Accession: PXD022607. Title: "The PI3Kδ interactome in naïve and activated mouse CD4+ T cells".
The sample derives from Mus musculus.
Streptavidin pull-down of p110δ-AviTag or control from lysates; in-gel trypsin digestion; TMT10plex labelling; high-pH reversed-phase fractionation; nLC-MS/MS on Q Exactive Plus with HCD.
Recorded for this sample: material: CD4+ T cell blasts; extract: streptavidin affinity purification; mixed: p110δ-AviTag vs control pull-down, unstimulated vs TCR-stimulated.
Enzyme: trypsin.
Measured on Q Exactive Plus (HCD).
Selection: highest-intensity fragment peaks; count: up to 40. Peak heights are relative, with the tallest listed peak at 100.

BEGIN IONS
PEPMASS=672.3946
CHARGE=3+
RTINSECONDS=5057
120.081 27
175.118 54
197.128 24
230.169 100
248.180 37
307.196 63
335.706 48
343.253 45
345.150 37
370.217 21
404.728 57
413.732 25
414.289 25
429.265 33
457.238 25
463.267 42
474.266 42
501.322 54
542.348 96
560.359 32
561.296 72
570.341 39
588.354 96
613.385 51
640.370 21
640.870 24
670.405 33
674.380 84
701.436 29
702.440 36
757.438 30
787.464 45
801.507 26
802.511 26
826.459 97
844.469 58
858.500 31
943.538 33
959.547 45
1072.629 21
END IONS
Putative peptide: (+229.16)-AAGLAGSSVITALISPTTR
P(correct): 99%
Other possibilities: n/a
Monoisotopic mass: 2014.1625 Da
Error: -0.3 ppm
Matched intensity: 53%
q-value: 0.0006
Protein match: Protein downstream neighbor of Son (Donson, Q9QXP4)
Observed mass: 2014.162 Da
Order not fixed by the main ion series: A1-G3, P16-T18
Assignments:
230.169	tag ion
826.459	b8-H2O+
542.348	b4+
674.380	y6+
561.296	y5+
844.469	b8+
175.118	y1+
613.385	b5+
959.547	y9+
787.464	y7+
474.266	y4+
670.405	b6+
943.538	b9+
429.265	b3+
858.500	y8+
757.438	b7+
457.238	y4-NH3+
1072.629	y10+